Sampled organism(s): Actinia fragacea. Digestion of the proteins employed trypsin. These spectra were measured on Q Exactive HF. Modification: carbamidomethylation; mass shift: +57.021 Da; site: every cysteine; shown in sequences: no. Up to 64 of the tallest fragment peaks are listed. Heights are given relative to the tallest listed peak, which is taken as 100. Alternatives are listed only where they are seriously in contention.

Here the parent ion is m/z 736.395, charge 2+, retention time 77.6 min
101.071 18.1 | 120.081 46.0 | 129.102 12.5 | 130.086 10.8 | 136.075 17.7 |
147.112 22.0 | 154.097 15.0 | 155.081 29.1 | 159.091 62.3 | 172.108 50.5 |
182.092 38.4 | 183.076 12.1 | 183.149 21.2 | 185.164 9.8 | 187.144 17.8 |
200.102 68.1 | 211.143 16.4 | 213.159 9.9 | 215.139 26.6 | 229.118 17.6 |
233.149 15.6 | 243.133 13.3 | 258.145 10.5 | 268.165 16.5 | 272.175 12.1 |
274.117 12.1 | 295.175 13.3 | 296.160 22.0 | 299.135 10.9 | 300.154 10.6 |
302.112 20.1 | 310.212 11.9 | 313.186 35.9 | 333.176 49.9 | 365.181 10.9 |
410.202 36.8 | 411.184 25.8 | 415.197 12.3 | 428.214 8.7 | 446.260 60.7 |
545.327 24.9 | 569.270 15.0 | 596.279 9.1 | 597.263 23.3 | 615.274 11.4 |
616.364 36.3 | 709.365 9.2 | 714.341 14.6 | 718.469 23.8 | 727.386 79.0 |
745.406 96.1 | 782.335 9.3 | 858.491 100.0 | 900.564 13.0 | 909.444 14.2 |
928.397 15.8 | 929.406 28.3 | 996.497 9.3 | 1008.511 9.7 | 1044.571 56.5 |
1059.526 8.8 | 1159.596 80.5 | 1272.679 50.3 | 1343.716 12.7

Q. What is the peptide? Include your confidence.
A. {"QAIDWIEAVLGEK": "99%"}

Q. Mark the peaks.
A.
147.11 → y1
333.18 → y3
446.26 → y4
545.33 → y5
616.36 → y6
745.41 → y7
858.49 → y8
1044.57 → y9
1159.60 → y10
1272.68 → y11
1343.72 → y12
200.10 → b2
313.19 → b3
428.21 → b4
129.10 → y1-H2O
130.09 → y1-NH3
258.15 → y2-H2O
182.09 → b2-H2O
183.08 → b2-NH3
295.18 → b3-H2O
296.16 → b3-NH3
410.20 → b4-H2O
411.18 → b4-NH3
596.28 → b5-H2O
597.26 → b5-NH3
709.37 → b6-H2O
909.44 → b8-H2O
1008.51 → b9-H2O
101.07 → a1
172.11 → a2
185.16 → int. VL-CO
213.16 → int. VL
215.14 → int. IE-CO
229.12 → int. ID
243.13 → int. IE
274.12 → int. DW-CO
300.15 → int. AID
302.11 → int. DW
415.20 → int. IDW
159.09 → Imm-W